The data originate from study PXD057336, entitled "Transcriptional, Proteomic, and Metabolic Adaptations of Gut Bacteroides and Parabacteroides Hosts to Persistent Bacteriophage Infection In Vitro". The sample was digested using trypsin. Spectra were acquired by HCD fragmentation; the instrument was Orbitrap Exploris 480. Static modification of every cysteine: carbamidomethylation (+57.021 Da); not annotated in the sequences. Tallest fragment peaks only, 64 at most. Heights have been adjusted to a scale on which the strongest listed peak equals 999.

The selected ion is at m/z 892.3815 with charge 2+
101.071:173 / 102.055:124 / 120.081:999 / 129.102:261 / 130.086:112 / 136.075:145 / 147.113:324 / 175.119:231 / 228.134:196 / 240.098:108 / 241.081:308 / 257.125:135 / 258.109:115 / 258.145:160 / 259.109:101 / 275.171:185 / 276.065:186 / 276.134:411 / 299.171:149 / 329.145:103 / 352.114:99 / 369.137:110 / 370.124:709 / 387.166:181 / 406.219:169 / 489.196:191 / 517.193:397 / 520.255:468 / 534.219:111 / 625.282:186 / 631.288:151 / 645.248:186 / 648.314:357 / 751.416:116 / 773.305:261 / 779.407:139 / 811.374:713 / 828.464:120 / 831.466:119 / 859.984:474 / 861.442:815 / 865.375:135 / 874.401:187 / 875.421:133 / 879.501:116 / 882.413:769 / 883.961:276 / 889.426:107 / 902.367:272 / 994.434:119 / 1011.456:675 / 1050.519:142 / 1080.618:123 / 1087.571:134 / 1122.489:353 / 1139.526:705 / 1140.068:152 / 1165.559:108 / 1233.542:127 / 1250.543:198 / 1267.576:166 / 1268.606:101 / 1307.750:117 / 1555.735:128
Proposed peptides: {"(pyro)-QEEFQQEAYQNMQK": "secure, 99%"}
Molecular formula: C76H110N20O28S
Monoisotopic mass: 1782.7519 Da
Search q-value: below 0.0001
Protein match: OmpH family outer membrane protein (DWX27_18275, A0AAQ0RRN4)
Residues: 96-109
Protein's organism: Bacteroides intestinalis
Precursor neutral mass: 1782.748 Da
Order not shown by the fragments: Q1-E2, N11-M12
Interpreted peaks:
| m/z | ion |
|---|---|
| 101.071 | Imm-Q |
| 102.055 | Imm-E |
| 120.081 | Imm-F |
| 129.102 | y1-H2O |
| 130.086 | y1-NH3 |
| 136.075 | Imm-Y |
| 147.113 | y1 |
| 240.098 | QE-H2O internal |
| 241.081 | b2 |
| 257.125 | QQ internal |
| 258.109 | QE internal |
| 258.145 | y2-NH3 |
| 275.171 | y2 |
| 276.134 | FQ internal |
| 329.145 | QEA internal |
| 352.114 | b3-H2O |
| 370.124 | b3 |
| 489.196 | a4 |
| 517.193 | b4 |
| 520.255 | y4 |
| 534.219 | EEFQ internal |
| 625.282 | y10-H2O²⁺ |
| 631.288 | y5-NH3 |
| 645.248 | b5 |
| 648.314 | y5 |
| 773.305 | b6 |
| 811.374 | y6 |
| 882.413 | y7 |
| 994.434 | y8-NH3 |
| 1011.456 | y8 |
| 1122.489 | y9-NH3 |
| 1139.526 | y9 |
| 1250.543 | y10-NH3 |
| 1267.576 | y10 |